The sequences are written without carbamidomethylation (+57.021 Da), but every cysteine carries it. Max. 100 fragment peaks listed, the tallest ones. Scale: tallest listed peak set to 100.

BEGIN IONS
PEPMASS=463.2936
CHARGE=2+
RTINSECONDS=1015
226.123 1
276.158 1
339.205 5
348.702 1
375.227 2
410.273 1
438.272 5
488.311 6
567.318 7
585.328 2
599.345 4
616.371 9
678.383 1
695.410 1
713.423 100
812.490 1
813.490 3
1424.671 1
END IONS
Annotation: y2 = 276.158, y3 = 375.227, y4 = 488.311, y5 = 616.371, y6 = 713.423, y7 = 812.490, b4 = 438.272, y5-NH3 = 599.345, y6-H2O = 695.410, y6-NH3(2+) = 348.702, int. PQI = 339.205, int. PQIVE = 567.318
Proposed peptide: IVPQIVEK
ID confidence: very high, 99%
Mods: none | Elemental formula: C43H76N10O12 | Mass error: +8.9 ppm | Intensity explained: 94% | Cleavages seen: 6 of 7 | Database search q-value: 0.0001 | Protein match: Phosphoglycerate kinase (AM587_10005329, W2GFK5) | Protein's organism: Phytophthora nicotianae

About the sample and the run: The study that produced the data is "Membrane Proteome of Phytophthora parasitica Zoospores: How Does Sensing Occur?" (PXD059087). The sample was prepared from Phytophthora nicotianae. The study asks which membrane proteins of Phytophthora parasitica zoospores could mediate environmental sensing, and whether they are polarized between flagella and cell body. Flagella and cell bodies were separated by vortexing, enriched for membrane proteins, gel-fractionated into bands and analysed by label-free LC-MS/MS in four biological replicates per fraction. Sample conditions: material: zoospore flagella membrane fraction; time: zoospore stage; medium: V8 liquid medium, then 2% water agar for 7 days, zoospores released in water; extract: membrane-enriched (Mem-PER), SDS-PAGE gel band in-gel tryptic digest. Cleavage enzyme: trypsin. The peptides were measured on timsTOF Pro.